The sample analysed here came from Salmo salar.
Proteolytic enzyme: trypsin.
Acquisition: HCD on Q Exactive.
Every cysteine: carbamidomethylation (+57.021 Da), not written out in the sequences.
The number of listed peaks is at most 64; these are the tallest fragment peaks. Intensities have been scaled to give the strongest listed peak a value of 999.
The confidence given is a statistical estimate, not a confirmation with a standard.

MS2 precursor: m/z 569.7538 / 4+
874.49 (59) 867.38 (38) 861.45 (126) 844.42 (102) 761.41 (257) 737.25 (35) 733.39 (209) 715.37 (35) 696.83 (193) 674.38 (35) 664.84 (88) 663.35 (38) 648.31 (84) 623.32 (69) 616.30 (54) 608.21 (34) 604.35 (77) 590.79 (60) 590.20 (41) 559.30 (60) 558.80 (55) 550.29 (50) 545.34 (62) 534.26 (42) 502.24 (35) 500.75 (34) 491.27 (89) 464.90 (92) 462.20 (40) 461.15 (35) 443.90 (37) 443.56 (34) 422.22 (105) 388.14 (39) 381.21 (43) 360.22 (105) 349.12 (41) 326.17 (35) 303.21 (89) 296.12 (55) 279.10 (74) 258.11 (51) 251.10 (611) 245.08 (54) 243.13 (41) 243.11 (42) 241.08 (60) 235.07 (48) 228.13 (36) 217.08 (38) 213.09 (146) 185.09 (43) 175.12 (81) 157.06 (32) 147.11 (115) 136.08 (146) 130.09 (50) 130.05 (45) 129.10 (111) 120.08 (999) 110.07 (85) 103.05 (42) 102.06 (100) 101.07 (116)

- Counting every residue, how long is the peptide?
  The peptide has 19 residues.

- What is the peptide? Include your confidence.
  FSDEEEFPDLSLHNNHM(+15.99)AK - secure

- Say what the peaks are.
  {"102.06": "imm(E)", "110.07": "imm(H)", "120.08": "imm(F)", "129.10": "y1-18", "130.09": "y1-17", "147.11": "y1", "243.11": "y4-17^2", "326.17": "int PDL", "461.15": "int SDEE", "464.90": "y12^3", "502.24": "y4", "534.26": "y9^2", "590.20": "b5-18", "590.79": "y10^2", "608.21": "b5", "648.31": "y11^2", "664.84": "y12-64^2", "696.83": "y12^2", "737.25": "b6", "867.38": "y7"}

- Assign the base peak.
  It is imm(F) at m/z 120.08: the immonium ion of phenylalanine.

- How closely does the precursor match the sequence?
  The error is +0.4 ppm relative to the theoretical m/z of 569.7536.

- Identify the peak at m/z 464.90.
  The ion y12^3 gives the peak at m/z 464.90; it corresponds to the last 12 residues (PDLSLHNNHMAK), charge 3+.